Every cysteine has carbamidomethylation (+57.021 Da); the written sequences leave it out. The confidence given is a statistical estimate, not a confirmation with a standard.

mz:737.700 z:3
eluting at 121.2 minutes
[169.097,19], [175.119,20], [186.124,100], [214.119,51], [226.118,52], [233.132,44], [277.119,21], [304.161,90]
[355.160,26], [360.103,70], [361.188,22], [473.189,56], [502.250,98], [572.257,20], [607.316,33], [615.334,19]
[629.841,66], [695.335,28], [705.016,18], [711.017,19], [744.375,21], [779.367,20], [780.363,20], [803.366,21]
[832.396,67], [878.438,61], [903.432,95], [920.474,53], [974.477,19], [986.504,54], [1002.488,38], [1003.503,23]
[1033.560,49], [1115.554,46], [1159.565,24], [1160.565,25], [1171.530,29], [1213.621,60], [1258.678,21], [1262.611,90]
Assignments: y8 920.47; b7 779.37; b8 878.44; b9-NH3 974.48; b11-H2O 1159.57; b11-NH3 1160.57
Likeliest peptide: LGEHNIDVLEGNEQFINAAK
How sure: unlikely
Measured neutral mass: 2210.078 Da

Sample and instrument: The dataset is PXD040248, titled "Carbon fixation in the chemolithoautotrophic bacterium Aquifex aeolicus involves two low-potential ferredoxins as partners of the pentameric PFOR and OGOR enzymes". Organism of origin: Aquifex aeolicus. Sample conditions: strain: VF5; material: cells; medium: SME mineral medium with thiosulfate under H2/CO2; time: late exponential phase; extract: total protein extract (5% SDS), S-Trap digestion. Proteins were proteolysed with trypsin. For these measurements the instrument was Q Exactive and fragmentation was done by HCD.